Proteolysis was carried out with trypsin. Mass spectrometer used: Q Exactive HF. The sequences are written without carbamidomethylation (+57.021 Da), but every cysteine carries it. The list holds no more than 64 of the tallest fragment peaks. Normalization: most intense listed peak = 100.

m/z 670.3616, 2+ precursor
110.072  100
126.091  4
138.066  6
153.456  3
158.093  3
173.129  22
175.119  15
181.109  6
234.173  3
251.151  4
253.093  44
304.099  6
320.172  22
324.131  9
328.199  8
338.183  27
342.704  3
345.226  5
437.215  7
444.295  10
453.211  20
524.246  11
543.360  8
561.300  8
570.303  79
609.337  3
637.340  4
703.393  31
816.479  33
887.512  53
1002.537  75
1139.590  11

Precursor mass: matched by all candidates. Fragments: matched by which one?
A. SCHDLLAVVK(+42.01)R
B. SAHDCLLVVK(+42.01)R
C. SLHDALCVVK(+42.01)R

Candidate C, SLHDALCVVK(+42.01)R.

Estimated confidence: firm, 99%
Peaks accounted for: H immonium (110.072), K(ac)-17 immonium (126.091), y1-17 (158.093), a2 (173.129), y1 (175.119), internal LH (251.151), internal HD (253.093), b3-18 (320.172), internal HDA (324.131), y2-17 (328.199), b3 (338.183), y2 (345.226), internal LHDA (437.215), y3 (444.295), b4 (453.211), b5 (524.246), y4 (543.360), y9-18(2+) (561.300), y9(2+) (570.303), a6 (609.337), b6 (637.340), y5 (703.393), y6 (816.479), y7 (887.512), y8 (1002.537), y9 (1139.590)